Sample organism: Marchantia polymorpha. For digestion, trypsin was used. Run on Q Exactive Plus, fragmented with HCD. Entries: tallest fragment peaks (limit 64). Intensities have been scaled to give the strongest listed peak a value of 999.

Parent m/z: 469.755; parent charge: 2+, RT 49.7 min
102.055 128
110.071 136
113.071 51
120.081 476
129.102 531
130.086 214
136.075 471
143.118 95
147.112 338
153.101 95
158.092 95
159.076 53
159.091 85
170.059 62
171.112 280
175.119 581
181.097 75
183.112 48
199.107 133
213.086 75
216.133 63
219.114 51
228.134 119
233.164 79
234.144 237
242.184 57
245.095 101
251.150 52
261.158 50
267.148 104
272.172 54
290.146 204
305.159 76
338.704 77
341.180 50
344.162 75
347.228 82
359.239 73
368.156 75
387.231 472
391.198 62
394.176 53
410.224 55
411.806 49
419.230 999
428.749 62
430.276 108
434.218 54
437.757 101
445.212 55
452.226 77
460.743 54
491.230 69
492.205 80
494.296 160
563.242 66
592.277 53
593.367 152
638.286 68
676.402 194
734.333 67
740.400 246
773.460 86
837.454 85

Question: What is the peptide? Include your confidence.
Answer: TPM(ox)VFLSK, probability 0.99

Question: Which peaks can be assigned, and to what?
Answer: 147.112 (y1), 234.144 (y2), 347.228 (y3), 494.296 (y4), 593.367 (y5), 740.400 (y6), 837.454 (y7), 419.230 (y7^2), 199.107 (b2), 445.212 (b4), 592.277 (b5), 129.102 (y1-H2O), 130.086 (y1-NH3), 216.133 (y2-H2O), 676.402 (y6-CH4SO), 387.231 (y7-CH4SO^2), 410.224 (y7-H2O^2), 181.097 (b2-H2O), 171.112 (a2), 437.757 (prec-CH4SO^2), 460.743 (prec-H2O^2), 233.164 (internal FL-CO), 245.095 (internal PM(ox)), 261.158 (internal FL), 344.162 (internal PM(ox)V), 394.176 (internal M(ox)VF), 491.230 (internal PM(ox)VF), 120.081 (Imm-F)

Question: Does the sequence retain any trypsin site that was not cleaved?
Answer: Missed sites: 0.

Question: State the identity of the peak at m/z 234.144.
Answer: Peak at m/z 234.144, assigned y2: the last 2 residues (SK), charge 1+.